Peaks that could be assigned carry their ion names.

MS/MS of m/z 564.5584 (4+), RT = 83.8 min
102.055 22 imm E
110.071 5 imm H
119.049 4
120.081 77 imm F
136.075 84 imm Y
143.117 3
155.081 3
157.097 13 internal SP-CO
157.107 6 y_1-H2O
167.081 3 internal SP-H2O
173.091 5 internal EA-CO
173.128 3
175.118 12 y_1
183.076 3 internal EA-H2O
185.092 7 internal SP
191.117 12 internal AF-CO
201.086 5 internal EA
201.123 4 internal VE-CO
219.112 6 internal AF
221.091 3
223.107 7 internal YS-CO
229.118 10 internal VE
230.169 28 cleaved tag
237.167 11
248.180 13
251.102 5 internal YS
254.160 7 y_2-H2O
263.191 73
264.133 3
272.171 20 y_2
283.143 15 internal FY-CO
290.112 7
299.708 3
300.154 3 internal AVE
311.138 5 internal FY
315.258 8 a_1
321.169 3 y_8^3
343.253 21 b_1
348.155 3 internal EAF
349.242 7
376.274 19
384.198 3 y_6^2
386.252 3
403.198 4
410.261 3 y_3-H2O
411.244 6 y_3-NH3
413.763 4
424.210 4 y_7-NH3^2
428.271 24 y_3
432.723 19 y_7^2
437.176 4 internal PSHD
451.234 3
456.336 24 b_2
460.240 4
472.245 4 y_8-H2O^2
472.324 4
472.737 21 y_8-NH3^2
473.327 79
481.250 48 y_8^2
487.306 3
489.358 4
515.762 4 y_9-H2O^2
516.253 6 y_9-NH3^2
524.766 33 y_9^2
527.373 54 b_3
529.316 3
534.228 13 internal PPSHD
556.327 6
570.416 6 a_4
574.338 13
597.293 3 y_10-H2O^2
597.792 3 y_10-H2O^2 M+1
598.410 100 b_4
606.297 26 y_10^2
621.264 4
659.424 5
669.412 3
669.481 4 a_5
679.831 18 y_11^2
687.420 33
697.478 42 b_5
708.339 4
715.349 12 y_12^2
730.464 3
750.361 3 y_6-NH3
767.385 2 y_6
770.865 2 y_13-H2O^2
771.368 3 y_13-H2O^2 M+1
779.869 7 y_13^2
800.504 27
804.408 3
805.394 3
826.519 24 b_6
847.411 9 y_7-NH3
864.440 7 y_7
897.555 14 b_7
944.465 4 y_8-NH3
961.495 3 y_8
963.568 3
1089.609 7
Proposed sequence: (+229.16)-LLAAVEAFYSPPSHDRPR (confidence 99%)
Chemical formula: C100[13C]4H160N27[15N]O28 | Calculated mass: 2254.2061 Da | Precursor mass error: -0.7 ppm | Bonds covered: 15 of 17 | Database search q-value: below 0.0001 | Protein's organism: Mus musculus | Order not shown by the fragments: S13-D15

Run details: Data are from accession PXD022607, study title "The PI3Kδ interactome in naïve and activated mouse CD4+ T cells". This sample is of Mus musculus origin. Sample conditions: material: CD4+ T cell blasts; extract: streptavidin affinity purification; mixed: p110δ-AviTag vs control pull-down, unstimulated vs TCR-stimulated. Proteins were cut into peptides with trypsin. Instrument: Q Exactive Plus (fragmentation by HCD).